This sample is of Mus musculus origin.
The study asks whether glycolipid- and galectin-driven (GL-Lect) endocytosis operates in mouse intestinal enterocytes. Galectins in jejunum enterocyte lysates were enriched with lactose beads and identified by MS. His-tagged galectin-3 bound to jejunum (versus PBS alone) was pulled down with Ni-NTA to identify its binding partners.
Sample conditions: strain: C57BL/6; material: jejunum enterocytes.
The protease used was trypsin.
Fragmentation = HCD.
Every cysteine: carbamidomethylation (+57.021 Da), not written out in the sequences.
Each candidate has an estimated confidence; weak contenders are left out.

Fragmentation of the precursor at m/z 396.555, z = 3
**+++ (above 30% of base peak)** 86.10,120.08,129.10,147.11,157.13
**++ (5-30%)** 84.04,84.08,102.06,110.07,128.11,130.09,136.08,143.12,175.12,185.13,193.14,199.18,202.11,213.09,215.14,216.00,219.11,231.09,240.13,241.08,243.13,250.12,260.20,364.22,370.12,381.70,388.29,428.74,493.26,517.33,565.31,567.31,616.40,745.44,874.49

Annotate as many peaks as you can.
84.04 -> E-H2O immonium, 84.08 -> K-NH3 immonium, 86.10 -> L/I immonium, 102.06 -> E immonium, 129.10 -> y1-H2O, 130.09 -> y1-NH3, 147.11 -> y1, 157.13 -> a2, 185.13 -> b2, 215.14 -> LE-CO internal, 243.13 -> LE internal, 260.20 -> y2, 364.22 -> y6-H2O^2, 388.29 -> y3, 428.74 -> y7-H2O^2, 493.26 -> y8-H2O^2, 517.33 -> y4, 616.40 -> y5, 745.44 -> y6, 874.49 -> y7

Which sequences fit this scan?
ALEEEVEKLK, 0.99

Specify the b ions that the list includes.
b2.

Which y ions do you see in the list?
y1, y2, y3, y4, y5, y6 and y7.

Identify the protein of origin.
Optineurin (Optn, Q8K3K8), residues 134 to 143.

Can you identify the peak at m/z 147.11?
m/z 147.11 is labelled y1, which refers to the last residue (K), charge 1+.